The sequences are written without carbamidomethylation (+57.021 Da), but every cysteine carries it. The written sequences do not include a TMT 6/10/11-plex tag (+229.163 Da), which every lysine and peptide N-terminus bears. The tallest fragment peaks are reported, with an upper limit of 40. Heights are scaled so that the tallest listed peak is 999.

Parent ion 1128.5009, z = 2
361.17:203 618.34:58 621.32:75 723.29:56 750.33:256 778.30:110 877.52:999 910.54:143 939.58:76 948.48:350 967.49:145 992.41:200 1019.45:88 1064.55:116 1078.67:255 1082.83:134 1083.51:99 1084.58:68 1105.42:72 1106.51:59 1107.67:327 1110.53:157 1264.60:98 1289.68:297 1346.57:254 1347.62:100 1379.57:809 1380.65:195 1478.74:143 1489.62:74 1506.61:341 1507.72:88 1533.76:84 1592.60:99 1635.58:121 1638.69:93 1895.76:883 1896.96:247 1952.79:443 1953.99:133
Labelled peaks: 877.52 is y7, 1895.76 is y16, 1379.57 is b10, 1952.79 is b15, 948.48 is y16^2, 1506.61 is y13, 1289.68 is y11, 750.33 is b4, 1346.57 is y12, 1896.96 is y16 isotope, 361.17 is b1, 992.41 is y8, 1380.65 is b10 isotope, 967.49 is b6, 1478.74 is b11, 910.54 is b5, 1953.99 is b15 isotope, 1635.58 is y14, 1064.55 is b7, 778.30 is y6, 1347.62 is y12 isotope, 1264.60 is b9, 1638.69 is b12, 1507.72 is y13 isotope, 621.32 is b3, 1489.62 is y13-NH3, 1105.42 is y9, 1106.51 is y9 isotope, 618.34 is y5
Putative peptide: MPYECGPSLDVCAQDER - very strong
PTMs: only the fixed ones
Elemental formula: C90[13C]4H147N24[15N]O33S3
Calculated mass: 2254.9860 Da
Matched intensity: 83%
Backbone bonds with an ion: 12 of 16
Protein: Complement component C7 (C7, P10643)
Position in protein: 717-733
Measured neutral mass: 2254.987 Da
Residues the ladder does not order: P2-Y3, A13-D15, E16-R17

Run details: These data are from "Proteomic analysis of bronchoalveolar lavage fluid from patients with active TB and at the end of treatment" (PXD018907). Sample source (organism): Homo sapiens. Digested with trypsin. The peptide ions were fragmented by CID; the mass spectrometer was Orbitrap Fusion Lumos. The fragment scans are low resolution (about ±0.5 m/z).